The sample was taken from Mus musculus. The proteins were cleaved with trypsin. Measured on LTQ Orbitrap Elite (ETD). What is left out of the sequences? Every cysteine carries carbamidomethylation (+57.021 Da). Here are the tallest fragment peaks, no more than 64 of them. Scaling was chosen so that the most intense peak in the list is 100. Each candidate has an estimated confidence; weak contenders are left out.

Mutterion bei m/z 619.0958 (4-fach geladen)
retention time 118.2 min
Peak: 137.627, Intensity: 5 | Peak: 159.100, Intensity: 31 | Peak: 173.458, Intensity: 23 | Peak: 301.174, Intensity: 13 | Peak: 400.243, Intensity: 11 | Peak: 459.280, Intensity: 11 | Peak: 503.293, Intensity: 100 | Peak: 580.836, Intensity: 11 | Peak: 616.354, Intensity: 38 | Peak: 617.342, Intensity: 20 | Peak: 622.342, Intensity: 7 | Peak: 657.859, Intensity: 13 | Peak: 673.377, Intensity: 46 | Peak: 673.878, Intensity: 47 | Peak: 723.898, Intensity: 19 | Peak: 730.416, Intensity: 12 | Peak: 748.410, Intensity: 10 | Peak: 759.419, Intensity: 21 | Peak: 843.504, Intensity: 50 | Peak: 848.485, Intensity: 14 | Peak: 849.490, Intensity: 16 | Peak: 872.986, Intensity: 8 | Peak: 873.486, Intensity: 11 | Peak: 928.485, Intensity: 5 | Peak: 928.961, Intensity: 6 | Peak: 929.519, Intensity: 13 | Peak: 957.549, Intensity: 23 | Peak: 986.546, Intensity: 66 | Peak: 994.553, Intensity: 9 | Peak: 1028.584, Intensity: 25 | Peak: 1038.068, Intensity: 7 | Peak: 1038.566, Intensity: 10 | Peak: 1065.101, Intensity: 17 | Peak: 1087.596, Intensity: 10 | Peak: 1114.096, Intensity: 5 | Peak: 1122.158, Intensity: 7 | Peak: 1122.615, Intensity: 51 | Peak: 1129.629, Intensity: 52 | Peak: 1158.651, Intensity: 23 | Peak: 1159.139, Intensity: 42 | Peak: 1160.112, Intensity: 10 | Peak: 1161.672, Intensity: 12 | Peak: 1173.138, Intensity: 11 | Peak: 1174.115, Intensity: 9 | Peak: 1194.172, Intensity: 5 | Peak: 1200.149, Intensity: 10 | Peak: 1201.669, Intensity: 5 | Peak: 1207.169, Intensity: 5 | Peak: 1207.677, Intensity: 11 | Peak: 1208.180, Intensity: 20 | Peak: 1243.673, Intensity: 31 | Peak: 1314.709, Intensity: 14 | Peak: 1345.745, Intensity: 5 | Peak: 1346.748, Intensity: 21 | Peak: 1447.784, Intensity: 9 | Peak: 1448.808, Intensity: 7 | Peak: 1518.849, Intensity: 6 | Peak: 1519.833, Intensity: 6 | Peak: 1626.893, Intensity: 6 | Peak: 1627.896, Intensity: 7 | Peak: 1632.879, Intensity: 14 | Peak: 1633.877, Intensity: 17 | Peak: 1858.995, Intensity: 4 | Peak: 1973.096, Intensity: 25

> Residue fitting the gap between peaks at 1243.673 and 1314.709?
Gap of 71.036 observed, consistent with residue mass 71.037 for alanine (A).

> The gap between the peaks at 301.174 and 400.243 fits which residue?
The difference is 99.069, which corresponds to valine (V), residue mass 99.068.

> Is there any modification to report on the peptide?
No modifications to list.

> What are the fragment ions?
z1 (159.100); z3 (301.174); z4 (400.243); z8 (848.485); z11++ (580.836); z12++ (616.354); z13 (1345.745); z13++ (673.377); z14++ (723.898); z15++ (759.419); z17++ (872.986); z18++ (929.519); z19++ (986.546); z21+++ (748.410); c4 (503.293); c5 (617.342); c6 (730.416); c7 (843.504); c8 (957.549); c9 (1028.584); c10 (1129.629); c11 (1243.673); c11++ (622.342); c12 (1314.709); c12++ (657.859); c15 (1626.893); c19++ (1038.068); c20++ (1087.596); c22++ (1158.651); z8+H (849.490); z11+H (1161.672); z13+H (1346.748); z16+H (1632.879); z19+H (1973.096); z13++ iso1 (673.878); z17++ iso1 (873.486); c19++ iso1 (1038.566); c15 iso1 (1627.896); z16+H iso1 (1633.877)

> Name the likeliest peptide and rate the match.
ITDRNLINATNAALQTPLHVAAR
Reliability: 0.99

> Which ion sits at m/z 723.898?
m/z 723.898: z14++, the last 14 residues (TNAALQTPLHVAAR), charge 2+.